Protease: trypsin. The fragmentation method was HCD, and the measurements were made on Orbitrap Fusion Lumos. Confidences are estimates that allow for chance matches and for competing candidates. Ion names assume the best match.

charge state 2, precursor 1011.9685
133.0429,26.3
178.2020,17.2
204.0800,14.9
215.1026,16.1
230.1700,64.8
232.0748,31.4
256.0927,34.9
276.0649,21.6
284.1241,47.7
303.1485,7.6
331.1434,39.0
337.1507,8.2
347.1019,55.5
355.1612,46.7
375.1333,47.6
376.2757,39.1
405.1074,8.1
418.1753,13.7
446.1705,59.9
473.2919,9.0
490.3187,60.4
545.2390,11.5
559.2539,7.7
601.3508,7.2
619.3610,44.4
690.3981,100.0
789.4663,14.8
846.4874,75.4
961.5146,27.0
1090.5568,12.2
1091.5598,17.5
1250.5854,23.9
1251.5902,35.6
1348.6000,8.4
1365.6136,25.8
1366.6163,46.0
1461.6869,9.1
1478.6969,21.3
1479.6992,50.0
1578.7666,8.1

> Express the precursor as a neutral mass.
It is 2021.922 Da, since (m/z − 1.00728) × 2 gives that value.

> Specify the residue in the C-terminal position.
Residue: lysine (K).

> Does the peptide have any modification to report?
Modified: yes (carbamidomethylation on C3, carbamidomethylation on C8 and a TMT 6/10/11-plex tag on K16).

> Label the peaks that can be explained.
mz,ion
376.2757,y(1)+ +K[+229.1629]
490.3187,y(2)+ +N
619.3610,y(3)+ +E
690.3981,y(4)+ +A
789.4663,y(5)+ +V
846.4874,y(6)+ +G
961.5146,y(7)+ +D
1090.5568,y(8)+ +E
1250.5854,y(9)+ +C[+57.0215]
1365.6136,y(10)+ +D
1478.6969,y(11)+ +L
215.1026,b(2)+ +VD
375.1333,b(3)+ +C[+57.0215]
446.1705,b(4)+ +A
545.2390,b(5)+ +V
473.2919,y(2)-NH3+
601.3508,y(3)-H2O+
1348.6000,y(10)-NH3+
418.1753,a(4)+
204.0800,int(C[+57.0215]A-CO)
232.0748,int(C[+57.0215]A)
276.0649,int(DC[+57.0215])
331.1434,int(C[+57.0215]AV)
347.1019,int(DC[+57.0215]A)
405.1074,int(DC[+57.0215]E)
133.0429,Imm-C(cam)
230.1700,whole tag
1251.5902,y(9)+ 13C

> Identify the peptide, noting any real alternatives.
VDC[+57.0215]AVLDC[+57.0215]EDGVAENK[+229.1629] (secure)

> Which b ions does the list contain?
b2, b3, b4 and b5.

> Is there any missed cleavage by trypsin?
None.